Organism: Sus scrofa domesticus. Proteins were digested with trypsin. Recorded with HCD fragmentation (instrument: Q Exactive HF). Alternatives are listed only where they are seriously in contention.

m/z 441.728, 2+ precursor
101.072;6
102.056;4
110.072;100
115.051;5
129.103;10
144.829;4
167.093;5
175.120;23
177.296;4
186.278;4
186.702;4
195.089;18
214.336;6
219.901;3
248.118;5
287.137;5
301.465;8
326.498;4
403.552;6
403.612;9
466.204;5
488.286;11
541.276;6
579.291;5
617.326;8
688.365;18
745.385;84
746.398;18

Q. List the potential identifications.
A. HGAEALER
Match probability: 90%

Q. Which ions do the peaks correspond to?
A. {"175.120": "y1", "488.286": "y4", "617.326": "y5", "688.365": "y6", "745.385": "y7", "195.089": "b2", "466.204": "b5", "579.291": "b6", "287.137": "y2-NH3", "248.118": "b3-H2O", "167.093": "a2", "102.056": "imm. E", "110.072": "imm. H"}

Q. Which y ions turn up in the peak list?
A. y1, y4, y5, y6 and y7.

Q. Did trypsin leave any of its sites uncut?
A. It has none.

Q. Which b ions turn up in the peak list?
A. b2, b5 and b6.